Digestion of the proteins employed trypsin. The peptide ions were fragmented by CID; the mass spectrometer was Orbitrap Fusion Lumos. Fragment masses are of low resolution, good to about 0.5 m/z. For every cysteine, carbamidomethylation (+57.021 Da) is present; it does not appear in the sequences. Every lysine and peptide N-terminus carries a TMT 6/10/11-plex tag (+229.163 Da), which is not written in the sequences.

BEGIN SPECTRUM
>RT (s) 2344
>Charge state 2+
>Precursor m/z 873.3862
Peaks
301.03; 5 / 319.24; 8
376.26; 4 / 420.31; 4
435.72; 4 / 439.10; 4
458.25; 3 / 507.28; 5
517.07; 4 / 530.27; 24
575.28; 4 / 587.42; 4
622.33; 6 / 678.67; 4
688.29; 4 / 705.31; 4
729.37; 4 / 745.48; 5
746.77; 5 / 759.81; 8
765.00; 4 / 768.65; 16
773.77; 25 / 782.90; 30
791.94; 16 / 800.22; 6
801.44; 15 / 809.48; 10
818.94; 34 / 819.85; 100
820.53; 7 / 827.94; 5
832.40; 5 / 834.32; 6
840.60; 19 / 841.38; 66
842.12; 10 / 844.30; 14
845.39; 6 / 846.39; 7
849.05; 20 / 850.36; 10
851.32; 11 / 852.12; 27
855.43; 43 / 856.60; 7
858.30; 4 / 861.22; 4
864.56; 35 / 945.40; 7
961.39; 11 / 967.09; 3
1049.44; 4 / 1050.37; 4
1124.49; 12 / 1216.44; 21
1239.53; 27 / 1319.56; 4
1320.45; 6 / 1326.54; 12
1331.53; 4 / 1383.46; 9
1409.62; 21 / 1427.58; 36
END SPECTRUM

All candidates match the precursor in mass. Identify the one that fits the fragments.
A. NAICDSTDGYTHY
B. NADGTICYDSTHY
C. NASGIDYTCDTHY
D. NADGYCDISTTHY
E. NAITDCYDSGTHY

Choice B (NADGTICYDSTHY).

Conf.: 99%
Marked peaks:
  1427.58 b(11)+
  864.56 parent-H2O++
  782.90 b(12)++
  1239.53 b(9)+
  530.27 b(3)+
  1216.44 y(10)+
  1409.62 b(11)-H2O+
  801.44 b(6)+
  1326.54 b(10)+
  1124.49 b(8)+
  961.39 b(7)+
  319.24 y(2)+
  945.40 y(7)+
  622.33 y(5)+
  301.03 y(2)-H2O+
  507.28 y(4)+
  1331.53 y(11)+
  688.29 b(5)+